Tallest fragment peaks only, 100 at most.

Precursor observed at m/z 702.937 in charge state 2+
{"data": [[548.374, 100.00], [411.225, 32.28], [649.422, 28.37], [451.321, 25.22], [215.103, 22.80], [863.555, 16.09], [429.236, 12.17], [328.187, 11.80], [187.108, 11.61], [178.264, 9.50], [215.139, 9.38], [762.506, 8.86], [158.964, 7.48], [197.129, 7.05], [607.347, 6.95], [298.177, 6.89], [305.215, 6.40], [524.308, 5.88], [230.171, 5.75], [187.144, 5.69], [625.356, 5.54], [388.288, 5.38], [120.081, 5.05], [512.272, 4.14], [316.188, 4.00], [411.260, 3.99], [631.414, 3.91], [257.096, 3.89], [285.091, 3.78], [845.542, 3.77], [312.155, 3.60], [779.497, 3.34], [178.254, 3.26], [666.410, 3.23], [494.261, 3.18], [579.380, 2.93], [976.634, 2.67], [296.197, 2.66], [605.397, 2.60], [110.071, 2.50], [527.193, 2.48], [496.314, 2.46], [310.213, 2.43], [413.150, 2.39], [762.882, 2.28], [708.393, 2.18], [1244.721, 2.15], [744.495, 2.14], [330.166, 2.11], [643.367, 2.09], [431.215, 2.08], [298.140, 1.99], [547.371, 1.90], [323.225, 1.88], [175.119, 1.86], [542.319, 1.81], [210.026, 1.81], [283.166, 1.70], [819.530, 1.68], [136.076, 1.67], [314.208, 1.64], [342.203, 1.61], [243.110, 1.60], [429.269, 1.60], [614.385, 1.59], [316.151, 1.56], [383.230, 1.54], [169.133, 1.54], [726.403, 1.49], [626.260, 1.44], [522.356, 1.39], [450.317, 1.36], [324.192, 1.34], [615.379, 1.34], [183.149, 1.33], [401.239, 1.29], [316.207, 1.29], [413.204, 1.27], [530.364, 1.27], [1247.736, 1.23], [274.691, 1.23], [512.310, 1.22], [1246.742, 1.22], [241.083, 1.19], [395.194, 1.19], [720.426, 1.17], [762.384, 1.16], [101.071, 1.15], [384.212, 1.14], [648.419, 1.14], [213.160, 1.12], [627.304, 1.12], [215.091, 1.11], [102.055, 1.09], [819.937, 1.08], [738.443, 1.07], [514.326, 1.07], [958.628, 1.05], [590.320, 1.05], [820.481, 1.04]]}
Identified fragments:
451.321	y1 +K(tmtpro)
548.374	y2 +P
649.422	y3 +T
762.506	y4 +L
863.555	y5 +T
976.634	y6 +I
215.103	b2 +DV
328.187	b3 +L
429.236	b4 +T
542.319	b5 +I
643.367	b6 +T
530.364	y2-18
631.414	y3-18
744.495	y4-18
845.542	y5-18
958.628	y6-18
411.225	b4-18
524.308	b5-18
625.356	b6-18
738.443	b7-18
187.108	a2
401.239	a4
514.326	a5
187.144	internal-LT-28
197.129	internal-LT-18
213.160	internal-VL
215.139	internal-LT
296.197	internal-VLT-18
298.177	internal-TIT-18
314.208	internal-VLT
316.188	internal-TIT
429.269	internal-LTIT
305.215	intact tag
Match: DVLTITLTPK(tmtpro)
Certainty: high
Next best: none close
Molecular formula: C58[13C]7H114N12[15N]2O19 | Matched intensity: 69% | Cleavages seen: 8 of 9 | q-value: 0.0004 | Order not shown by the fragments: D1-V2

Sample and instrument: Source species: Mus musculus. Experimental condition: material: heart. Proteolysis: trypsin. The fragmentation method was HCD, and the measurements were made on Orbitrap Fusion Lumos.